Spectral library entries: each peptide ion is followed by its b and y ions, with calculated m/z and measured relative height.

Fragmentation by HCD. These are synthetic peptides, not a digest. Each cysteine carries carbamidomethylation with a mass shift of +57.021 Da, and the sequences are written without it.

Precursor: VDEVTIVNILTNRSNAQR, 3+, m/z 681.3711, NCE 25
215.103 / 0.240 b2
344.145 / 0.360 b3
443.214 / 0.130 b4
473.744 / 0.060 y8++
530.286 / 0.040 y9++
544.261 / 0.040 b5
586.828 / 0.020 y10++
643.850 / 0.170 y11++
657.345 / 0.030 b6
693.384 / 0.480 y12++
749.926 / 0.290 y13++
800.450 / 1.000 y14++
849.984 / 0.260 y15++
914.505 / 0.250 y16++
972.019 / 0.160 y17++

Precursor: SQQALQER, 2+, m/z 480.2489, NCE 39
175.119 / 0.980 y1
216.098 / 0.650 b2
304.162 / 0.220 y2
344.156 / 0.080 b3
415.194 / 0.220 b4
432.220 / 0.380 y3
545.304 / 0.420 y4
616.341 / 0.830 y5
744.400 / 1.000 y6

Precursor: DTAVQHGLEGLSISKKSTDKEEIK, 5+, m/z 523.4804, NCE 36
147.113 / 0.810 y1
216.131 / 0.350 y5+++
217.082 / 0.630 b2
260.197 / 0.610 y2
288.119 / 0.060 b3
323.692 / 0.040 y5++
387.187 / 0.030 b4
431.573 / 0.100 y11+++
469.268 / 0.150 y12+++
475.245 / 0.050 y8++
498.279 / 0.310 y13+++
518.282 / 0.200 y4
535.973 / 0.050 y14+++
539.293 / 0.240 y9++
554.981 / 0.150 y15+++
597.995 / 0.050 y16+++
603.340 / 0.160 y10++
646.377 / 0.220 y5
646.856 / 0.930 y11++
654.697 / 0.090 y18+++
700.383 / 0.410 y19+++
703.398 / 0.450 y12++
746.914 / 1.000 y13++
761.404 / 0.080 y6
803.457 / 0.060 y14++
831.967 / 0.260 y15++
862.452 / 0.060 y7
896.489 / 0.120 y16++
949.484 / 0.230 y8
981.541 / 0.040 y18++
1077.579 / 0.110 y9

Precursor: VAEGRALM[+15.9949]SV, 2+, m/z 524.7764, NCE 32
118.086 / 0.200 y1
171.113 / 0.910 b2
205.118 / 0.590 y2
300.155 / 0.060 b3
349.203 / 0.040 b7++
352.154 / 0.110 y3
422.721 / 0.090 b8++
466.237 / 0.060 b9++
475.242 / 0.030 y9++
513.278 / 0.080 b5
584.315 / 0.110 b6
692.376 / 0.030 y6
697.399 / 0.350 b7
749.397 / 0.410 y7
844.435 / 0.400 b8
878.440 / 1.000 y8
931.467 / 0.170 b9
949.477 / 0.720 y9

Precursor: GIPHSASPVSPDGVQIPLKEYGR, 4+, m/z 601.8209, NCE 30
171.113 / 0.030 b2
175.119 / 0.010 y1
374.193 / 0.200 b8++
395.204 / 0.050 y3
423.727 / 0.040 b9++
431.743 / 0.100 y7++
467.243 / 0.060 b10++
491.268 / 1.000 y13+++
520.279 / 0.150 y14+++
524.246 / 0.060 y4
552.314 / 0.060 y9++
563.294 / 0.030 b6
630.359 / 0.200 y11++
650.326 / 0.210 b7
651.328 / 0.060 b14++
652.341 / 0.070 y5
687.872 / 0.550 y12++
736.399 / 0.770 y13++
747.378 / 0.030 b8
765.425 / 0.030 y6
771.899 / 0.020 b16++
779.915 / 0.200 y14++
820.426 / 0.040 b17++
829.449 / 0.020 y15++
846.447 / 0.190 b9
862.478 / 0.380 y7
933.479 / 0.140 b10
975.562 / 0.050 y8
1103.621 / 0.040 y9

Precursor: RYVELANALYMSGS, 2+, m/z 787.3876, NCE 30
106.050 / 0.040 y1
163.071 / 0.060 y2
250.103 / 0.210 y3
381.144 / 0.190 y4
419.240 / 0.030 b3
423.727 / 0.200 b7++
459.246 / 0.690 b8++
515.788 / 0.200 b9++
544.207 / 0.070 y5
548.283 / 0.070 b4
597.319 / 0.090 b10++
657.291 / 0.010 y6
661.367 / 0.100 b5
732.404 / 0.120 b6
846.447 / 0.210 b7
917.484 / 0.610 b8
1030.568 / 1.000 b9
1193.631 / 0.560 b10
1324.672 / 0.190 b11
1411.704 / 0.020 b12

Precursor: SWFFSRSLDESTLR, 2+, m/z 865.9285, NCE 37
175.119 / 0.660 y1
274.119 / 1.000 b2
288.203 / 0.100 y2
389.251 / 0.030 y3
421.187 / 0.220 b3
476.283 / 0.320 y4
568.255 / 0.030 b4
582.304 / 0.050 y10++
605.325 / 0.730 y5
628.291 / 0.020 b10++
655.839 / 0.030 y11++
720.352 / 0.100 y6
729.373 / 0.040 y12++
811.389 / 0.090 b6
833.436 / 0.110 y7
898.421 / 0.040 b7
920.468 / 0.300 y8
1011.505 / 0.070 b8
1126.532 / 0.620 b9
1255.574 / 0.140 b10
1342.606 / 0.060 b11
1443.654 / 0.060 b12

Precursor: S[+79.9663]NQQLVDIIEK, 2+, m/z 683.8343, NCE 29
147.113 / 0.200 y1
276.155 / 0.240 y2
282.049 / 0.040 b2
389.239 / 0.230 y3
410.107 / 0.080 b3
502.324 / 0.180 y4
538.166 / 0.080 b4
543.314 / 0.030 y9++
617.350 / 0.580 y5
651.250 / 0.040 b5
716.419 / 0.590 y6
829.503 / 0.710 y7
957.562 / 1.000 y8
1085.620 / 0.060 y9

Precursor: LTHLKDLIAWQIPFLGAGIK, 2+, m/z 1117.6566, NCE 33
147.113 / 0.060 y1
260.197 / 0.020 y2
317.218 / 0.090 y3
352.198 / 0.520 b3
388.255 / 0.060 y4
445.277 / 0.200 y5
465.282 / 0.220 b4
558.361 / 0.130 y6
593.377 / 0.060 b5
660.377 / 0.020 b11++
705.429 / 0.020 y7
708.404 / 0.150 b6
716.919 / 0.020 b12++
802.482 / 1.000 y8
821.488 / 0.230 b7
915.566 / 0.210 y9
934.572 / 0.260 b8
1005.609 / 0.190 b9
1010.591 / 0.080 y18++
1043.625 / 0.140 y10
1044.604 / 0.050 b19++
1061.115 / 0.020 y19++
1191.688 / 0.110 b10
1229.704 / 0.230 y11
1300.741 / 0.370 y12
1319.747 / 0.150 b11
1413.825 / 0.140 y13
1432.831 / 0.180 b12
1526.909 / 0.030 y14
1641.936 / 0.050 y15
1770.031 / 0.020 y16

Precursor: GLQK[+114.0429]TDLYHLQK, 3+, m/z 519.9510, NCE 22
147.113 / 0.060 y1
171.113 / 0.240 b2
299.171 / 0.070 b3
388.255 / 0.060 y3
401.235 / 0.180 y6++
458.748 / 0.030 y7++
509.272 / 0.250 y8++
525.314 / 0.110 y4
541.309 / 0.050 b4
585.799 / 0.040 b9++
630.341 / 0.660 y9++
642.357 / 0.060 b5
688.378 / 0.080 y5
694.370 / 1.000 y10++
706.370 / 0.080 b11++
757.384 / 0.070 b6
801.462 / 0.040 y6

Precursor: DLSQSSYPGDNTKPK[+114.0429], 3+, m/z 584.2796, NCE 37
229.118 / 0.240 b2
261.156 / 0.100 y1
316.150 / 0.050 b3
358.208 / 1.000 y2
444.209 / 0.020 b4
485.751 / 0.360 y8++
486.303 / 0.110 y3
531.241 / 0.020 b5
567.283 / 0.030 y9++
587.351 / 0.080 y4
701.394 / 0.070 y5
816.421 / 0.070 y6
873.442 / 0.140 y7
970.495 / 0.210 y8
1133.559 / 0.010 y9

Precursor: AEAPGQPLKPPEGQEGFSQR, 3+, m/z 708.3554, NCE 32
175.119 / 0.040 y1
201.087 / 0.430 b2
272.124 / 0.110 b3
390.210 / 0.040 y3
537.278 / 0.020 y4
554.257 / 0.050 b6
567.762 / 0.080 y10++
594.299 / 0.190 y5
616.289 / 1.000 y11++
680.336 / 0.220 y12++
723.342 / 0.110 y6
736.878 / 0.030 y13++
785.405 / 0.590 y14++
849.434 / 0.020 y15++
851.401 / 0.020 y7
877.945 / 0.120 y16++
908.422 / 0.110 y8
926.471 / 0.200 y17++
961.990 / 0.050 y18++
1037.465 / 0.040 y9
1134.517 / 0.140 y10
1231.570 / 0.800 y11
1359.665 / 0.040 y12
1569.802 / 0.020 y14

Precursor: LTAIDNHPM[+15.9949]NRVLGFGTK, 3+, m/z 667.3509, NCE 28
147.113 / 0.128 y1
215.139 / 0.346 b2
286.176 / 0.103 b3
305.182 / 0.026 y3
509.272 / 0.077 y5
514.287 / 0.038 b5
618.332 / 0.385 y11++
686.861 / 0.167 y12++
743.883 / 0.218 y13++
765.389 / 0.038 b7
801.396 / 0.667 y14++
857.938 / 0.397 y15++
862.442 / 0.090 b8
893.457 / 1.000 y16++
943.981 / 0.308 y17++
1235.656 / 0.038 y11

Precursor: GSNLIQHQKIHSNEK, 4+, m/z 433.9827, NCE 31
145.061 / 0.469 b2
147.113 / 0.469 y1
239.119 / 0.141 y4++
259.104 / 0.125 b3
276.155 / 0.047 y2
307.648 / 0.188 y5++
372.188 / 0.047 b4
374.200 / 0.188 y9+++
390.198 / 0.078 y3
416.886 / 0.125 y10+++
428.238 / 0.109 y7++
454.581 / 0.578 y11+++
477.230 / 0.438 y4
492.267 / 0.797 y8++
530.290 / 0.250 y13+++
559.301 / 0.062 y14+++
560.797 / 1.000 y9++
614.289 / 0.516 y5
624.826 / 0.359 y10++
672.363 / 0.062 b12++
681.368 / 0.766 y11++
727.373 / 0.219 y6
737.910 / 0.062 y12++
855.468 / 0.141 y7
983.527 / 0.094 y8
1120.586 / 0.062 y9